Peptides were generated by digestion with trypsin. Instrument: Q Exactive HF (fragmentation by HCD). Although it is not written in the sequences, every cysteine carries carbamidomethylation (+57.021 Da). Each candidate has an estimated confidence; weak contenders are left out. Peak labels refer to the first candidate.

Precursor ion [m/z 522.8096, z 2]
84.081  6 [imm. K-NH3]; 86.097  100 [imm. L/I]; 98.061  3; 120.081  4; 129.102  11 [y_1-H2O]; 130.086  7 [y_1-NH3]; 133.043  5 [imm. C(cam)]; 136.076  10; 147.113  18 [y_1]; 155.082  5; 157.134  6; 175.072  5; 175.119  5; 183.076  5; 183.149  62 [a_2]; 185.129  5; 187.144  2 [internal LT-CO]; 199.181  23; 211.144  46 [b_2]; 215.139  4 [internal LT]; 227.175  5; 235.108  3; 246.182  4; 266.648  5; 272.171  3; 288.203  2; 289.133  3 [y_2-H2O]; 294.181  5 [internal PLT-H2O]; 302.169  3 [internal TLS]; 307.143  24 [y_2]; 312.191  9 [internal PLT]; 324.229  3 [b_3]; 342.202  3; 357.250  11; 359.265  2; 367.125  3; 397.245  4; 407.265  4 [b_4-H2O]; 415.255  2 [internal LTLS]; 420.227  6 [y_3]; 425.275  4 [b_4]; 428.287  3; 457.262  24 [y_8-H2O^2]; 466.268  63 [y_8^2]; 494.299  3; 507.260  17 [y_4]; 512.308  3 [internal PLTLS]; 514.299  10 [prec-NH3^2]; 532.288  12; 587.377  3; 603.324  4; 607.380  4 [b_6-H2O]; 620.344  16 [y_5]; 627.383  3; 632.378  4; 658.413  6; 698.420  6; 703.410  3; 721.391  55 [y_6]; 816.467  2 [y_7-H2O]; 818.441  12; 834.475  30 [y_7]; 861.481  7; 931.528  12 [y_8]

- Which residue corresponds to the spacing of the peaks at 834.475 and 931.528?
  The interval measures 97.053 and matches proline (P), residue mass 97.053.

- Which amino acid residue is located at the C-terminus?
  Lysine (K).

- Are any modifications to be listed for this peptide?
  No, nothing to report.

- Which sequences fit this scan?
  LPLTLSICK, probability 0.99
Likely also present: LIDAGFAPLK (2+, m/z 522.81): b_2 227.175, b_3 342.202, y_3 357.250, y_4 428.287, y_6 632.378, y_7 703.410, y_8 818.441